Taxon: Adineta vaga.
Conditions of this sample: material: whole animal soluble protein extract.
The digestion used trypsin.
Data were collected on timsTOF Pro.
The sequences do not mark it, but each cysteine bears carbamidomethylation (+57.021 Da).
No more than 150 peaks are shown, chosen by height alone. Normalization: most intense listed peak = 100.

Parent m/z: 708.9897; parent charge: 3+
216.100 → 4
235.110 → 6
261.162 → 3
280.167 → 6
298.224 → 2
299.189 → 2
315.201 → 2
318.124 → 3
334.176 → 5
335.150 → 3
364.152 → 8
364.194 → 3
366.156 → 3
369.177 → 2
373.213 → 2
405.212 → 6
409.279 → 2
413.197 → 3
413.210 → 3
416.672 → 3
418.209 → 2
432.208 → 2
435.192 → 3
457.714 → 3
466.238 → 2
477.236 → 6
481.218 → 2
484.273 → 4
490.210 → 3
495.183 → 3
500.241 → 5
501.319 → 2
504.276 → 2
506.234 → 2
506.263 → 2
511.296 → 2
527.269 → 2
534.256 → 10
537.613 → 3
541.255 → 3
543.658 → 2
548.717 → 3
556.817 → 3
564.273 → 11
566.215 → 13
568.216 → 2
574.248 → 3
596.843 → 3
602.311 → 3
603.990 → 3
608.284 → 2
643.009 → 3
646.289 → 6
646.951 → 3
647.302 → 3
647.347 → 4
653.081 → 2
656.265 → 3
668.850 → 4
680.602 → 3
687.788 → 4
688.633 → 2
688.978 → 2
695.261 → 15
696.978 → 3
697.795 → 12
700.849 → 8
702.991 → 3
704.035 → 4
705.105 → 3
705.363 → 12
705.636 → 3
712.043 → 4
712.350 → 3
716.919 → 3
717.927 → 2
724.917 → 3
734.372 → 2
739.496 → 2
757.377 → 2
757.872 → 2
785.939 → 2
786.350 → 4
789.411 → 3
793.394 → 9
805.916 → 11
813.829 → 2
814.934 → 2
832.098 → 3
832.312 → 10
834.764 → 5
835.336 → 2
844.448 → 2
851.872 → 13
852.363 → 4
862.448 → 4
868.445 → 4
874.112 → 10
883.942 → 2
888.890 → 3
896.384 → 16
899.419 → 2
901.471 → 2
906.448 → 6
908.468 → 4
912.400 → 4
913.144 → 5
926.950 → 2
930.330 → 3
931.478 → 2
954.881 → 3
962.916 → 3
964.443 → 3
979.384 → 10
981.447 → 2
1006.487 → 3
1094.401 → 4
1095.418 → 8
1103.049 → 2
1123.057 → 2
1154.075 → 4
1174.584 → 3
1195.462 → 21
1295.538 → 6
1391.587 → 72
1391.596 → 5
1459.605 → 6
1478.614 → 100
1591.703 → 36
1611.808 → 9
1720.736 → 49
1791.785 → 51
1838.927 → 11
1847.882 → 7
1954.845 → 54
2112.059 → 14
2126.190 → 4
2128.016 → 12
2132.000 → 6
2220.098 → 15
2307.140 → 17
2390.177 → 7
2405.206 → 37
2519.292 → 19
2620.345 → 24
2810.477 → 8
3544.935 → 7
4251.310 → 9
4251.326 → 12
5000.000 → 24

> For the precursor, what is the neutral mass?
2123.947 Da, from (m/z − 1.00728) × 3.

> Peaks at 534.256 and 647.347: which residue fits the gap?
The step is 113.091; leucine or isoleucine (L/I) has residue mass 113.084 and matches it.

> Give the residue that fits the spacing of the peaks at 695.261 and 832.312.
Between the peaks lies a gap of 137.051, matching histidine (H), for which the residue mass is 137.059.

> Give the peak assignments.
335.15,y2
495.18,y3
566.22,y4
695.26,y5
832.31,y6
979.38,y7
1094.40,y8
1195.46,y9
1391.59,y11
1478.61,y12
1591.70,y13
1720.74,y14
1791.79,y15
896.38,y15++
1954.85,y16
334.18,b3
405.21,b4
534.26,b5
647.35,b6
734.37,b7
318.12,y2-NH3
687.79,y11-NH3++
851.87,y14-H2O++
852.36,y14-NH3++
506.26,a5
702.99,precursor-H2O+++
235.11,internal YA
364.15,internal YAE
477.24,internal YAEL

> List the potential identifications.
AVYAELSPVTDFHEACCR
Assignment confidence: very high, 99%
Alternatives: none found

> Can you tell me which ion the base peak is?
Ion: y12. m/z: 1478.614. Corresponds to the last 12 residues (SPVTDFHEACCR), charge 1+.

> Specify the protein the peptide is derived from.
Uncharacterized protein (XAT740_LOCUS56842, A0A816FFN3, Adineta ricciae), residues 141 to 158; number of other genes with the same peptide: 3.

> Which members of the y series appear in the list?
y2, y3, y4, y5, y6, y7, y8, y9, y11, y12, y13, y14, y15 and y16.